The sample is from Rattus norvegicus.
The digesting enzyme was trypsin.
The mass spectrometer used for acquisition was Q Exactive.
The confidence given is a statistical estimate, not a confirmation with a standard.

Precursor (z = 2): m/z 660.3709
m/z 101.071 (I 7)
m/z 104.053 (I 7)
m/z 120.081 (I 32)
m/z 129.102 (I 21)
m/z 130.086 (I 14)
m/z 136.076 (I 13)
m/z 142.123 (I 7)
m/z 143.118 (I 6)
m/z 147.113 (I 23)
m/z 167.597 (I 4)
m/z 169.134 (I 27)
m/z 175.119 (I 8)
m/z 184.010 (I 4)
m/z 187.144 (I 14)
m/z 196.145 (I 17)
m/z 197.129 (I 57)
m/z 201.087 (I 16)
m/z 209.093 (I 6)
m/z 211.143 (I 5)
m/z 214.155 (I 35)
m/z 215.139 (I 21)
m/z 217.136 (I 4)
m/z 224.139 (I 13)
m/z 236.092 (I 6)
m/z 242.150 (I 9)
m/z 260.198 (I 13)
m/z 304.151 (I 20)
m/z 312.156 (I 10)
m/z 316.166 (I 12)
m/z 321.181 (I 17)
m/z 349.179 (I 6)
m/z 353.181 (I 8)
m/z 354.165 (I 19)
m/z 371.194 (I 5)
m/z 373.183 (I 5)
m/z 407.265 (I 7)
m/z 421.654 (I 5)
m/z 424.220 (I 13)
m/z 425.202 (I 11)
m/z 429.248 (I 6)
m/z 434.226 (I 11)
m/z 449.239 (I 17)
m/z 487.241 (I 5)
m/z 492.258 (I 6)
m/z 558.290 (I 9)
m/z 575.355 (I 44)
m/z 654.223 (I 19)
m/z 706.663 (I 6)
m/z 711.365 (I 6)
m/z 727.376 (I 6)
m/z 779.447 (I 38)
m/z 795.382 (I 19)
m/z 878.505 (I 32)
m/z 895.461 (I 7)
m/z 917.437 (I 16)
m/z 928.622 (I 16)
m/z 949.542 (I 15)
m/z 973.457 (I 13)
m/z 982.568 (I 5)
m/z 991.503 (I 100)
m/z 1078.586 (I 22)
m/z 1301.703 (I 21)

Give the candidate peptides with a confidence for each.
QIEAVGFPAFIK
How sure: very high

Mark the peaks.
101.071 a1, 120.081 imm F, 129.102 y1-H2O, 130.086 y1-NH3, 147.113 y1, 214.155 a2, 224.139 b2-H2O, 242.150 b2, 260.198 y2, 316.166 internal-FPA, 353.181 b3-H2O, 354.165 b3-NH3, 371.194 b3, 407.265 y3, 424.220 b4-H2O, 425.202 b4-NH3, 429.248 internal-PAFI, 575.355 y5, 727.376 b7-H2O, 779.447 y7, 878.505 y8, 895.461 b9-H2O, 949.542 y9, 1078.586 y10